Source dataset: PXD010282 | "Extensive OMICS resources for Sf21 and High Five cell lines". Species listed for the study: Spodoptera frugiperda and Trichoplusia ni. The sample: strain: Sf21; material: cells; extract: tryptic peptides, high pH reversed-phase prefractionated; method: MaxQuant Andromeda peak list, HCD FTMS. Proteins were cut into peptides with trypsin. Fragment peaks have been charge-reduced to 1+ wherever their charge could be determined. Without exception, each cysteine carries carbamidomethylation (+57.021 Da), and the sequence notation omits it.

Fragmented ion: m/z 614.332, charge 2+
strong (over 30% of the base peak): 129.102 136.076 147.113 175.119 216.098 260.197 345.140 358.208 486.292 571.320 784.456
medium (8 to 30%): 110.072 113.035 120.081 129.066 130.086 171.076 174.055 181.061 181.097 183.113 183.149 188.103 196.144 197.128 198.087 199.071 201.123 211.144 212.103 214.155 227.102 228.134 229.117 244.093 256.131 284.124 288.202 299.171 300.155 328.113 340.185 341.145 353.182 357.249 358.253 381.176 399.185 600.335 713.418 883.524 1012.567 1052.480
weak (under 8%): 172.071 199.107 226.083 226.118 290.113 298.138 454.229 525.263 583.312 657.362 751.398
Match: TNEVALNPELK
Est. probability: 0.99
Competing matches: none found
PTMs: none
Calculated monoisotopic mass: 1226.6507 Da
Explained intensity: 56%
Backbone bonds with an ion: 8 of 10
Neutral mass: 1226.649 Da
Interpreted peaks: 147.113 y1; 260.197 y2; 486.292 y4; 600.335 y5; 713.418 y6; 784.456 y7; 883.524 y8; 1012.567 y9; 216.098 b2; 345.140 b3; 129.102 y1-H2O; 130.086 y1-NH3; 583.312 y5-NH3; 198.087 b2-H2O; 199.071 b2-NH3; 328.113 b3-NH3; 188.103 a2; 199.107 int PE-CO; 201.123 int EV-CO; 212.103 int NP; 226.083 int NE-H2O; 227.102 int PE; 228.134 int LN; 229.117 int EV; 244.093 int NE; 299.171 int ALN; 300.155 int EVA; 340.185 int PEL; 341.145 int NPE; 454.229 int LNPE